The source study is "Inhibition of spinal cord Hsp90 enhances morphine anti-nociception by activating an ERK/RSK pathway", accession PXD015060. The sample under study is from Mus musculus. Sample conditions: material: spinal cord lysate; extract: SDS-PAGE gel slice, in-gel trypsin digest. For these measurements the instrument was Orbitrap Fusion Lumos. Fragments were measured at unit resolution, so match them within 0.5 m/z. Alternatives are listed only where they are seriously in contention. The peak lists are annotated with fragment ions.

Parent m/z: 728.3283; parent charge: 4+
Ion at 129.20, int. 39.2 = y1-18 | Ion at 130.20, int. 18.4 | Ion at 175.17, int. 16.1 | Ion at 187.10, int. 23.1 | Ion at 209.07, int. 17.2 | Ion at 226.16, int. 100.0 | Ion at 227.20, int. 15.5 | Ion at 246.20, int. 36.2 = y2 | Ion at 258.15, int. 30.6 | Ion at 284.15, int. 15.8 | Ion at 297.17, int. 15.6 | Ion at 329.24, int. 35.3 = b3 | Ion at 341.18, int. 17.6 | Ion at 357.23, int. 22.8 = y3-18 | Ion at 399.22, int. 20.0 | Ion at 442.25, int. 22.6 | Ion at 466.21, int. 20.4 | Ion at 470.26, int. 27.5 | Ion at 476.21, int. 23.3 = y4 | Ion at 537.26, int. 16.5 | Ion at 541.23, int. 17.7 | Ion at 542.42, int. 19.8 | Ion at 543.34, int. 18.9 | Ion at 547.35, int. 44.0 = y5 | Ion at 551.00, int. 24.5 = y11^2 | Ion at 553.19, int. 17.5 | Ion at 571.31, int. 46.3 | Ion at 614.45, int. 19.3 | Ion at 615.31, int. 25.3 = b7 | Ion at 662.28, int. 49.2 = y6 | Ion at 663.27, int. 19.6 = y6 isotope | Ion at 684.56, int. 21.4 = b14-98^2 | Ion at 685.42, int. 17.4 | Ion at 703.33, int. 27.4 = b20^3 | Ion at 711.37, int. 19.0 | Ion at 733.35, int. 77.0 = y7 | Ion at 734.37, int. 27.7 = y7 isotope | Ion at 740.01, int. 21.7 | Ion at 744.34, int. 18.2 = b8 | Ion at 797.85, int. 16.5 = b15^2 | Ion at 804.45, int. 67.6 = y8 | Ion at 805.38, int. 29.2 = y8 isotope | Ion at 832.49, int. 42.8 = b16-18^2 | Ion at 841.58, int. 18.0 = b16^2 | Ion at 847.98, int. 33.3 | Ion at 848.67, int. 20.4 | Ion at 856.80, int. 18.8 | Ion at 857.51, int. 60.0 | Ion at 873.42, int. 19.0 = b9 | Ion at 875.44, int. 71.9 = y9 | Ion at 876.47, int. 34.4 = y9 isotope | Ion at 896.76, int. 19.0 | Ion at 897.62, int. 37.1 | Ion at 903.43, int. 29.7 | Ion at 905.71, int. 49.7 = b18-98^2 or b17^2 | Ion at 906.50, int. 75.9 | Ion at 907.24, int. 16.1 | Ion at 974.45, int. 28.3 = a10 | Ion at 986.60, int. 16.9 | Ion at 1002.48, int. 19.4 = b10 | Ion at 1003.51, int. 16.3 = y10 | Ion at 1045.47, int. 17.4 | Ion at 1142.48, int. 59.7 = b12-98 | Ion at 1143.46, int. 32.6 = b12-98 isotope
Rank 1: KAEGAGTEEEGT(ph)PKESEPQAAADATEVK, probability 90% or KAEGAGTEEEGTPKES(ph)EPQAAADATEVK, probability 10%
Localization is not certain.
Formula: C116H189N32O53P | Monoisotopic mass: 2909.2815 Da | Bond coverage: 16 of 27 | Protein: Brain acid soluble protein 1 (Basp1, Q91XV3) | Position in protein: 25-52 | Measured neutral mass: 2909.284 Da | Order not fixed by the main ion series: K1-E3, G4-T7, G11-E15, T25-E26, V27-K28